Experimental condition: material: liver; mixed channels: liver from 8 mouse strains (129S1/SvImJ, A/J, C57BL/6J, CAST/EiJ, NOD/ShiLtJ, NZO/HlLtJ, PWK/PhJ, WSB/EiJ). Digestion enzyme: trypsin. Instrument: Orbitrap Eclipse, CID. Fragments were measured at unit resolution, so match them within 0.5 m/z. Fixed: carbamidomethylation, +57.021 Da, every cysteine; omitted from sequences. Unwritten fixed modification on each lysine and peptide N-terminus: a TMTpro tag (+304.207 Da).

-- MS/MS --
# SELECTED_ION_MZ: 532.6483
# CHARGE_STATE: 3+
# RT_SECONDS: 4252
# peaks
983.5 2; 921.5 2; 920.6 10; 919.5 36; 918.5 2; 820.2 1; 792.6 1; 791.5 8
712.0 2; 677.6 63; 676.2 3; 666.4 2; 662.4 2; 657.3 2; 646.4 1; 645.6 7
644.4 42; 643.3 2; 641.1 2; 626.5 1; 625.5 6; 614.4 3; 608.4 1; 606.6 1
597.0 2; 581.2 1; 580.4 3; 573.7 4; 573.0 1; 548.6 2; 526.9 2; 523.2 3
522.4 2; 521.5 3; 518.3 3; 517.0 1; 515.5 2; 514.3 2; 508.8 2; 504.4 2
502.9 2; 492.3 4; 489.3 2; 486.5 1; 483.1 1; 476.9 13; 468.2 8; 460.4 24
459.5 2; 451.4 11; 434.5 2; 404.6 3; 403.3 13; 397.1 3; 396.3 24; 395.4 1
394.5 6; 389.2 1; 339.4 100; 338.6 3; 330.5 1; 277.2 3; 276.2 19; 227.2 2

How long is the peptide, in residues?
The peptide has 8 residues.

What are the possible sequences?
EPIFQPEK
Assignment confidence: firm
Also possible: none

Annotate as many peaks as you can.
339.4 [y3²⁺] | 677.6 [y3] | 644.4 [b3] | 919.5 [b5] | 396.3 [b4²⁺] | 460.4 [b5²⁺] | 476.9 [y5²⁺] | 403.3 [y4²⁺] | 451.4 [y1] | 920.6 [b5+i] | 468.2 [y5-NH3²⁺ or y5-H2O²⁺] | 791.5 [b4] | 645.6 [b3+i] | 580.4 [y2] | 792.6 [b4+i] | 581.2 [y2+i]

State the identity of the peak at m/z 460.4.
The signal at m/z 460.4 corresponds to b5²⁺, namely the first 5 residues (EPIFQ), charge 2+.

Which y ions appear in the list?
y1, y2, y3, y4 and y5.

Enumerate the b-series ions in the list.
b3, b4 and b5.

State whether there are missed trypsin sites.
Missed cleavages: none.